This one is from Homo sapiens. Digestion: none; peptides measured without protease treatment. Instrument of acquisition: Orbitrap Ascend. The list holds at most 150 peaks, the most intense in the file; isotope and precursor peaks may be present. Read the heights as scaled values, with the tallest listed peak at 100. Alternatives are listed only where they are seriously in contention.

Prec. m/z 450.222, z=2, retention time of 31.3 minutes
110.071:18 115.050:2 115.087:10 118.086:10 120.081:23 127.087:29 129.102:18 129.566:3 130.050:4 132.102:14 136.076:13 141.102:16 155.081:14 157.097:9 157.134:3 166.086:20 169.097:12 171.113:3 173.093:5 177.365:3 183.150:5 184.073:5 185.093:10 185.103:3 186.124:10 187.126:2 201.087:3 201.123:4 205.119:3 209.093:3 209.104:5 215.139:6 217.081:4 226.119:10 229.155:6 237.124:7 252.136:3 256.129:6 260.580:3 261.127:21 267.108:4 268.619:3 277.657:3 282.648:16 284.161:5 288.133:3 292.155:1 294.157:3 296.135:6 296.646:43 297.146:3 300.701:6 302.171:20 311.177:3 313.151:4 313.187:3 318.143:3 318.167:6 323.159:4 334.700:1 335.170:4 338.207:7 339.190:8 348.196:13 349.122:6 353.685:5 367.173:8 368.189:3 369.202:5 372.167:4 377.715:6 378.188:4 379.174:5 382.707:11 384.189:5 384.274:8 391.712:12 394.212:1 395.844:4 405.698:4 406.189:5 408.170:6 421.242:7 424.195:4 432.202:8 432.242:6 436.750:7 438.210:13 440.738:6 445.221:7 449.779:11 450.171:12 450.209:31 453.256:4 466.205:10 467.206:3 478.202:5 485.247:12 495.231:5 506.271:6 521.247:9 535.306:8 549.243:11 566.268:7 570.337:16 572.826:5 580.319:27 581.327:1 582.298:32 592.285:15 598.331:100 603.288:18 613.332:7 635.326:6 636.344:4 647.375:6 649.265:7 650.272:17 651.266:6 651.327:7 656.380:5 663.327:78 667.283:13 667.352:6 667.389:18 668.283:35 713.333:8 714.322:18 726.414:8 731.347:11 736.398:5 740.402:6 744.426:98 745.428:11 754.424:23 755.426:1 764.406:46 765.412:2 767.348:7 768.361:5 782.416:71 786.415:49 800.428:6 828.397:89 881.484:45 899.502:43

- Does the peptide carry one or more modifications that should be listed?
  Negative.

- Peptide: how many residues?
  Residue count: 9.

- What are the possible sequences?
  APQSAHAAF
Estimated confidence: high, 99%

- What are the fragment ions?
  110.071 (imm(H)), 120.081 (imm(F)), 141.102 (a(2)+), 166.086 (y(1)+), 169.097 (b(2)+), 237.124 (y(2)+), 288.133 (b(6)-NH3++), 296.135 (internal-SAH), 296.646 (b(6)++), 297.146 (b(6)++ isotope), 313.151 (internal-PQS), 323.159 (b(7)-H2O++), 367.173 (internal-SAHA), 384.189 (b(4)+), 405.698 (y(8)-H2O++), 406.189 (y(8)-NH3++), 424.195 (internal-QSAH), 445.221 (y(4)+), 521.247 (internal-PQSAH), 592.285 (b(6)+), 603.288 (y(6)+), 635.326 (a(7)+), 663.327 (b(7)+), 713.333 (y(7)-H2O+), 714.322 (y(7)-NH3+), 731.347 (y(7)+), 828.397 (y(8)+)

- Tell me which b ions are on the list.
  b2, b4, b6 and b7.

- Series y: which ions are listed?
  y1, y2, y4, y6, y7 and y8.

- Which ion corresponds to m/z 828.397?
  m/z 828.397 corresponds to y(8)+, i.e. the last 8 residues (PQSAHAAF), charge 1+.